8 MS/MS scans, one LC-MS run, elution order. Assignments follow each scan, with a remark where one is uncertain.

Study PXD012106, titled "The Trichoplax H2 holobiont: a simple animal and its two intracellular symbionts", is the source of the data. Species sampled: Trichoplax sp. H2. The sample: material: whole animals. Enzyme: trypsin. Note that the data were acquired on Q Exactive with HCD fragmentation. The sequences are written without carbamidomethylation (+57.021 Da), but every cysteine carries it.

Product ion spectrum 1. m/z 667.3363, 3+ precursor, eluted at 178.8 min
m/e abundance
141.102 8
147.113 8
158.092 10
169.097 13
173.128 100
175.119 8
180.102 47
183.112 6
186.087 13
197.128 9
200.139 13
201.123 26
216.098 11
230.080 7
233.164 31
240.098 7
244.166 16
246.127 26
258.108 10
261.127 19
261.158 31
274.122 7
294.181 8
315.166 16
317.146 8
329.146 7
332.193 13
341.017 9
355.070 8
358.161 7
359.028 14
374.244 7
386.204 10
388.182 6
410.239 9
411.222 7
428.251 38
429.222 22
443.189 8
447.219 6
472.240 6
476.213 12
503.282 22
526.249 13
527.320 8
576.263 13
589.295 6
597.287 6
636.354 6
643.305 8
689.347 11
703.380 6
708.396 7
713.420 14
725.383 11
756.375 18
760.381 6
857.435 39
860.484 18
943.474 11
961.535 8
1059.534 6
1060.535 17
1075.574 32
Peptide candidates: {"FLLDPNN(deam)KNPEVDPATSK": 0.25, "FLLDPN(deam)NKNPEVDPATSK": 0.20, "FLLDPNNKN(deam)PEVDPATSK": 0.15, "none of these": 0.40}
The doubt is over which residue is modified.
Ion assignments (best match): y1 (147.113), a2 (233.164), b2 (261.158), b3 (374.244), b8++ (472.240), y5 (503.282), y14++ (756.375), b8 (943.474)

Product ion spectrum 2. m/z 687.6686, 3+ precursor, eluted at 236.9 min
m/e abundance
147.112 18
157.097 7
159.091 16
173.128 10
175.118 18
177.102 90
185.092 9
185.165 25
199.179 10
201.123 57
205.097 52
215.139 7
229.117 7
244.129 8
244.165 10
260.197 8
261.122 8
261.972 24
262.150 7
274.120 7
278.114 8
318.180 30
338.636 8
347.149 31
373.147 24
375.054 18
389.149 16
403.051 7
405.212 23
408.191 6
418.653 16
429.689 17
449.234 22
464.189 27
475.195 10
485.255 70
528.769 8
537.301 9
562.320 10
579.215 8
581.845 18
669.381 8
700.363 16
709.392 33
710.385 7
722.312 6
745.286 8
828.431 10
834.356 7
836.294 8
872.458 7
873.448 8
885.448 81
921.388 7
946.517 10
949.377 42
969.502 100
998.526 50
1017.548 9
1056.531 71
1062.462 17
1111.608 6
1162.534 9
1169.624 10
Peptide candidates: {"DPHDNPCLIIGQYNYLK as its M+1 isotope": 0.99}
Mods: only the fixed ones
Theoretical neutral mass: 2058.9833 Da
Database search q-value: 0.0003
Protein match: Cytosol aminopeptidase domain-containing protein (TRIADDRAFT_37059, B3RJ17)
Ion assignments: y1 (147.112), a2 (185.092), y2 (260.197), b6++ (338.636), b7++ (418.653), internal PHDN (464.189), b8++ (475.195), y4 (537.301), b5 (579.215), y5 (700.363), y6 (828.431), b7 (836.294), y7 (885.448), a8 (921.388), b8 (949.377), y8 (998.526), b9 (1062.462), y9 (1111.608)

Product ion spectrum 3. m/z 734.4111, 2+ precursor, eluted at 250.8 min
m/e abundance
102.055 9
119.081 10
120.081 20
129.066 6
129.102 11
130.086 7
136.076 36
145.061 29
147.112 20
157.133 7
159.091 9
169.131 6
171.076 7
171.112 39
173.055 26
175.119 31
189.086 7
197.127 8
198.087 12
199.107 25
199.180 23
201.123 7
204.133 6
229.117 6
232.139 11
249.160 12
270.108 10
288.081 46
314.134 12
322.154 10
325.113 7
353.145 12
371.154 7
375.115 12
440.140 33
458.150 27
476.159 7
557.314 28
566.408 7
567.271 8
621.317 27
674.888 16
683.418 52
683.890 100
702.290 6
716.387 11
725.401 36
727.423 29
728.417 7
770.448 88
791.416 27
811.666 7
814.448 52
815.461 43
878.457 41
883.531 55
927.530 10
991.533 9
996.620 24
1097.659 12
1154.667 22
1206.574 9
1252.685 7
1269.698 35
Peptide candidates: {"TPN(deam)GTILSPIQLGR": 0.99}
Mods: deamidation on N3
Theoretical neutral mass: 1466.8093 Da
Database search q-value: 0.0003
Protein match: Dynein heavy chain, cytosolic (TRIADDRAFT_24890, B3RXD8)
Ion assignments: internal N(deam)G-CO (145.061), a2 (171.112), internal N(deam)G (173.055), y1 (175.119), b2 (199.107), internal LS (201.123), y2 (232.139), internal PN(deam)G (270.108), b3 (314.134), b4-H2O (353.145), b4 (371.154), b6-H2O (567.271), y13-H2O++ (674.888), y6 (683.418), y13++ (683.890), p-H2O++ (725.401), y7 (770.448), y8 (883.531), y9 (996.620), y10 (1097.659), y11 (1154.667), y12-NH3 (1252.685), y12 (1269.698)

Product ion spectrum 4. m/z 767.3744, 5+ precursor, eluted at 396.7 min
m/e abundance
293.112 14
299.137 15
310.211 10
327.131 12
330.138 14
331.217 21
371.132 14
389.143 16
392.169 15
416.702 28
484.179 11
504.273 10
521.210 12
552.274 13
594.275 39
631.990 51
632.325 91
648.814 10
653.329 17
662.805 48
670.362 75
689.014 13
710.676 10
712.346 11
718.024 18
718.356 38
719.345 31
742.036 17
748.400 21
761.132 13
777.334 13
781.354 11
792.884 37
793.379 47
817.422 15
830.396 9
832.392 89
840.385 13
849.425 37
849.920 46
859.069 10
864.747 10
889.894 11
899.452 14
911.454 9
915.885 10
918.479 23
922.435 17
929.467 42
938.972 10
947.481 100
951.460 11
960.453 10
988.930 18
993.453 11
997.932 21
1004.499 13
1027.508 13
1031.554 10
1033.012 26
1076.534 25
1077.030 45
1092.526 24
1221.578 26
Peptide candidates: {"VSDLHTIYYEQSGNASGNPVIFLHGGPGGGTSGNDRR as its M+3 isotope": 0.85, "none of these": 0.15}
Mods: none
Theoretical neutral mass: 3828.8204 Da
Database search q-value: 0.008
Protein match: Proline iminopeptidase (TRIADDRAFT_37422, B3RT61)
Ion assignments: internal YE (293.112), internal YY-CO (299.137), internal PVI (310.211), internal YY (327.131), internal SGNA (330.138), y2 (331.217), b5 (552.274), y13++ (594.275), y19+++ (631.990), y19+++ 13C (632.325), b6 (653.329), y14++ (662.805), y21+++ (689.014), y22+++ (718.024), y22+++ 13C (718.356), y15++ (719.345), b7-H2O (748.400), y16++ (792.884), y17++ (849.425), y17++ 13C (849.920), b8-H2O (911.454), b8 (929.467), y19-NH3++ (938.972), y19++ (947.481), y20++ (1004.499), y21++ (1033.012), y22++ (1076.534), y22++ 13C (1077.030), b9 (1092.526), b10 (1221.578)

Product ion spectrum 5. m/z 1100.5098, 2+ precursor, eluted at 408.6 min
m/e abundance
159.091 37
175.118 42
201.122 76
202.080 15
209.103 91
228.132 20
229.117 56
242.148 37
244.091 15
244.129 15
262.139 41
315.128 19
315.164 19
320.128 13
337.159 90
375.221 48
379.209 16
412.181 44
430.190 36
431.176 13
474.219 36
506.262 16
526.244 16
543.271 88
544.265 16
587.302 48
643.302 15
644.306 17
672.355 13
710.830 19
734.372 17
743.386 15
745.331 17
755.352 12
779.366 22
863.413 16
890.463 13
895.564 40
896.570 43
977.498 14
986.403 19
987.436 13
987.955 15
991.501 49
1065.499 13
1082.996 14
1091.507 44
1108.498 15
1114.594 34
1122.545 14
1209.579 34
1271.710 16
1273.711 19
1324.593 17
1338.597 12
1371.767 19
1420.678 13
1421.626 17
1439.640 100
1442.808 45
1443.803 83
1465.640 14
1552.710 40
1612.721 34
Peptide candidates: {"AHQHLFEIDEAESWMIDK as its M+1 isotope": 0.99}
Mods: none
Theoretical neutral mass: 2198.0103 Da
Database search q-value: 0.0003
Protein match: Spectrin beta chain (TRIADDRAFT_32414, B3SAT8)
Ion assignments: immonium W (159.091), b2 (209.103), y2-H2O (244.129), y2 (262.139), b3 (337.159), y3 (375.221), internal QHL (379.209), b4 (474.219), y4 (506.262), b5 (587.302), b12++ (710.830), b6 (734.372), b13-H2O++ (745.331), y6 (779.366), b7 (863.413), y16-NH3++ (987.436), b9 (1091.507), y9 (1108.498), y12 (1465.640), y13 (1612.721)

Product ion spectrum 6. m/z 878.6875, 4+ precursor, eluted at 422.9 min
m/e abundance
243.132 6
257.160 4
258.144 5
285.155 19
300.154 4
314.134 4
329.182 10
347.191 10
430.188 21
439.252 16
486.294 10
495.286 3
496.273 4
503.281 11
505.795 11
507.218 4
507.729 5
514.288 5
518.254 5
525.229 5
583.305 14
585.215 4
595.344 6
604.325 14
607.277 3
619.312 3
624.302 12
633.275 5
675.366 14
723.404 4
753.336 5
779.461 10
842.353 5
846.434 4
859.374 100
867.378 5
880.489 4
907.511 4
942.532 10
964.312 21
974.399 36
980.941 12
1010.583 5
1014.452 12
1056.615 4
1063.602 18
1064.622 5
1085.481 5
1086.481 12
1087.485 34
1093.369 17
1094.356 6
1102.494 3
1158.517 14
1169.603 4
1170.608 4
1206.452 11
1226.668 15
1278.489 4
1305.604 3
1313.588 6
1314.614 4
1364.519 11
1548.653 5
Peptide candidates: {"GVQPLLDGVLAYLPNPSEVENFALDPEDNEQK as its M+1 isotope": 0.90}
Mods: none
Theoretical neutral mass: 3509.7202 Da
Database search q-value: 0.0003
Protein match: Elongation factor G, mitochondrial (TRIADDRAFT_50837, B3S7N0)
Ion assignments: a3 (257.160), y2-NH3 (258.144), b3 (285.155), internal ALD (300.154), internal PSE (314.134), y7++ (430.188), internal PLLD (439.252), b5 (495.286), internal PLLDG (496.273), y4 (518.254), internal PNPSE (525.229), internal PLLDGV (595.344), y5 (633.275), b7 (723.404), y7-NH3 (842.353), y7 (859.374), y8 (974.399), y17++ (980.941), b11 (1063.602), y19++ (1086.481), y9 (1087.485), y10 (1158.517), b12 (1226.668), y11 (1305.604), y13 (1548.653)

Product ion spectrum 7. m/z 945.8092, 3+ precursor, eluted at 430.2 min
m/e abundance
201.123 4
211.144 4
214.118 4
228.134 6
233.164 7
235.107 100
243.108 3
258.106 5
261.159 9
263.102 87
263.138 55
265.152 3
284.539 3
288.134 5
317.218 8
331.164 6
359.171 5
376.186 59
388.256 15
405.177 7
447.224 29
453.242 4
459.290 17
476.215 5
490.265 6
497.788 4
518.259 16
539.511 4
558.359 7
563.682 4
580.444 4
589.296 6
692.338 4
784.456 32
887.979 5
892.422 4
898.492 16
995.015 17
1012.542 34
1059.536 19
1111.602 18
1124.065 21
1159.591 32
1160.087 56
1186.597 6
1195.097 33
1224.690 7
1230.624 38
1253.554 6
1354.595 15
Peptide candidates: {"DFIAAAEEVDAVTWALVNNPEVAAGLK plus a sodium ion in place of a proton (+21.982 Da), site not determined": 0.90}
Protein match: Protein disulfide-isomerase (TRIADDRAFT_52862, B3RMN2)
Ion assignments: internal VT (201.123), internal VN (214.118), internal FI-CO (233.164), a2 (235.107), internal FI (261.159), b2 (263.102), internal TW (288.134), y3 (317.218), internal TWA (359.171), b3 (376.186), y4 (388.256), b4 (447.224), y5 (459.290), a5 (490.265), b5 (518.259), y6 (558.359), b6 (589.296), y8 (784.456), y9 (898.492), y19++ (995.015), y10 (1012.542), y20++ (1059.536), y11 (1111.602), y21++ (1124.065), y22++ (1159.591), y22++ 13C (1160.087), y23-NH3++ (1186.597), y23++ (1195.097), y12 (1224.690), y24++ (1230.624), b12 (1253.554), b13 (1354.595)

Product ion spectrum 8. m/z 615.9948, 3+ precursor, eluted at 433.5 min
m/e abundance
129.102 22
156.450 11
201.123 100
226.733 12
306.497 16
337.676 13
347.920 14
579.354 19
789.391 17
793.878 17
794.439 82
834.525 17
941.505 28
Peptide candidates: no reliable match